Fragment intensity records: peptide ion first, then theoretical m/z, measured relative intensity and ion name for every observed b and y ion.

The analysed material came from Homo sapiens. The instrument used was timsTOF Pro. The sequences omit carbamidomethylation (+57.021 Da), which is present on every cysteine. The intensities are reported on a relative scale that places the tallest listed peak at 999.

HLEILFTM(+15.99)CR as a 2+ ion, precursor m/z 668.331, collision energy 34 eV
1198.596,87 = y9
1085.512,372 = y8
956.469,350 = y7
854.477,80 = b7
843.385,438 = y6
753.429,321 = b6
730.301,999 = y5
606.361,583 = b5
583.233,569 = y4
493.277,496 = b4
482.185,518 = y3
380.193,809 = b3
335.150,467 = y2
251.150,729 = b2

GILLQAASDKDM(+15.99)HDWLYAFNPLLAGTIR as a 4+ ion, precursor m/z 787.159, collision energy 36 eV
1258.618,105 = b22^2
1153.549,300 = b20^2
1112.595,105 = b11
1096.528,200 = b19^2
1022.993,754 = b18^2
987.475,450 = b17^2
954.573,135 = y9
905.943,115 = b16^2
849.401,265 = b15^2
840.530,959 = y8
754.446,60 = b8
743.477,360 = y7
667.414,200 = b7
630.393,709 = y6
596.377,130 = b6
525.340,245 = b5
517.309,999 = y5
499.287,255 = b10^2
477.790,165 = y9^2
446.272,410 = y4
420.769,804 = y8^2
397.281,235 = b4
284.197,310 = b3

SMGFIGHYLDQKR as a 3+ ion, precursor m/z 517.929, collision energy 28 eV
1016.527,294 = y8
959.506,150 = y7
822.447,287 = y6
732.874,405 = y12^2
667.354,999 = y11^2
659.383,457 = y5
593.275,137 = b6
565.309,581 = y9^2
546.299,411 = y4
508.767,496 = y8^2
480.257,575 = y7^2
431.272,464 = y3

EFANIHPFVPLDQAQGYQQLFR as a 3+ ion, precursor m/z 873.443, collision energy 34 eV
1380.695,324 = b12
1353.655,225 = y11
1265.668,630 = b11
1245.140,378 = y21^2
1238.628,639 = y10
1171.606,675 = y20^2
1149.071,468 = b20^2
1136.087,423 = y19^2
1110.569,180 = y9
1092.529,342 = b19^2
1055.531,459 = b9
1039.532,387 = y8
1028.500,612 = b18^2
1022.524,387 = y17^2
964.471,837 = b17^2
956.462,108 = b8
911.473,891 = y7
882.939,765 = b16^2
854.452,666 = y6
854.428,252 = b15^2
790.399,576 = b14^2
782.399,783 = y13^2
754.880,378 = b13^2
712.341,450 = b6
691.389,450 = y5
677.331,693 = y11^2
633.338,477 = b11^2
619.817,207 = y10^2
576.795,702 = b10^2
575.282,810 = b5
563.330,999 = y4
555.788,720 = y9^2
528.269,702 = b9^2
520.270,756 = y8^2
462.198,612 = b4
435.271,405 = y3
348.155,450 = b3
322.187,945 = y2
277.118,522 = b2

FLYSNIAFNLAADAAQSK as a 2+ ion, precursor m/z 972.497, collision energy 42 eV
1325.689,952 = b12
1319.695,359 = y13
1206.611,749 = y12
1183.615,421 = b10
1135.574,827 = y11
1070.531,421 = b9
988.506,156 = y10
956.488,375 = b8
874.463,921 = y9
809.419,390 = b7
761.379,952 = y8
738.382,999 = b6
690.342,562 = y7
625.298,687 = b5
619.305,812 = y6
511.255,656 = b4
504.278,328 = y5
433.241,702 = y4
424.223,968 = b3
362.203,921 = y3
261.160,968 = b2
234.145,406 = y2

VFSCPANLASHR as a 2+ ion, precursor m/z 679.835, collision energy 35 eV
1259.595,71 = y11
1112.527,220 = y10
1025.495,161 = y9
865.464,999 = y8
776.340,133 = b7
768.411,302 = y7
697.374,335 = y6
662.297,142 = b6
591.260,150 = b5
583.331,180 = y5
494.207,76 = b4
470.247,387 = y4
399.210,349 = y3
334.176,272 = b3
312.178,180 = y2
247.144,283 = b2

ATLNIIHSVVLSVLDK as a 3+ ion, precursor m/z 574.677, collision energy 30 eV
1096.636,352 = y10
959.577,216 = y9
949.547,187 = b9
872.545,312 = y8
850.478,142 = b8
825.993,290 = y15^2
775.469,488 = y14^2
773.477,244 = y7
763.446,545 = b7
718.927,358 = y13^2
674.408,375 = y6
674.403,267 = b13^2
661.906,999 = y12^2
605.364,261 = y11^2
581.353,392 = b11^2
561.324,505 = y5
548.822,335 = y10^2
513.303,233 = b5
474.292,136 = y4
400.219,227 = b4
375.224,386 = y3
286.176,278 = b3
262.140,261 = y2

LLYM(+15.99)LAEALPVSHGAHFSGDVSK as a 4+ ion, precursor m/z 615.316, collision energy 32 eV
1424.692,174 = y14
1228.571,323 = y12
1141.538,335 = y11
1004.480,416 = y10
961.492,261 = y19^2
947.458,223 = y9
921.475,403 = b8
904.950,81 = y18^2
876.421,192 = y8
869.431,267 = y17^2
850.438,757 = b7
804.910,310 = y16^2
769.392,999 = y15^2
739.362,341 = y7
721.395,211 = b6
712.849,769 = y14^2
664.323,502 = y13^2
650.358,428 = b5
614.789,645 = y12^2
592.294,230 = y6
571.273,720 = y11^2
537.274,521 = b4
505.262,490 = y5
502.743,484 = y10^2
448.240,416 = y4
390.239,589 = b3
333.213,422 = y3
234.145,782 = y2
227.175,149 = b2

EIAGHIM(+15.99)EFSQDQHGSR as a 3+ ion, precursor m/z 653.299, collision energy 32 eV
1190.518,261 = y10
1131.514,157 = b10
1061.476,276 = y9
1044.482,164 = b9
914.407,418 = y8
897.413,298 = b8
858.381,432 = y15^2
827.375,522 = y7
822.863,529 = y14^2
820.362,373 = b14^2
794.352,231 = y13^2
768.371,216 = b7
725.823,544 = y12^2
699.317,924 = y6
669.281,999 = y11^2
621.336,291 = b6
584.290,410 = y5
522.745,641 = b9^2
508.251,597 = b5
457.707,611 = y8^2
456.231,552 = y4
414.191,350 = y7^2
350.162,440 = y6^2
319.172,716 = y3
243.134,671 = b2
228.619,641 = y4^2

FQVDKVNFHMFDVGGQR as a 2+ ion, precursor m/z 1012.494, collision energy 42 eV
978.504,370 = b8
909.425,660 = y8
778.384,548 = y7
717.393,774 = b6
516.289,693 = y5
375.203,999 = b3

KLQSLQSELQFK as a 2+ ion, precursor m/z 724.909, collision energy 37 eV
1207.632,193 = y10
1079.573,614 = y9
1027.578,386 = b9
914.494,701 = b8
879.457,438 = y7
751.398,666 = y6
698.420,789 = b6
664.366,491 = y5
570.361,999 = b5
535.324,683 = y4
422.240,596 = y3
370.245,456 = b3
294.181,175 = y2

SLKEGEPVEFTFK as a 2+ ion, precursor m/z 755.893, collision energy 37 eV
1182.568,894 = y10
1053.525,355 = y9
996.504,565 = y8
867.461,526 = y7
671.340,605 = y5
644.325,500 = b6
542.297,670 = y4
458.261,986 = b4
329.218,276 = b3
294.181,723 = y2
201.123,999 = b2

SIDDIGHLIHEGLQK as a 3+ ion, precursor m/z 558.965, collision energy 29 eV
1074.605,54 = y9
937.547,109 = y8
824.462,139 = y7
794.428,406 = y14^2
738.342,351 = b7
737.886,420 = y13^2
711.378,485 = y6
622.859,678 = y11^2
574.320,262 = y5
566.317,999 = y10^2
551.288,228 = b10^2
544.261,203 = b5
537.806,341 = y9^2
445.277,317 = y4
388.255,287 = y3
275.171,134 = y2
201.123,218 = b2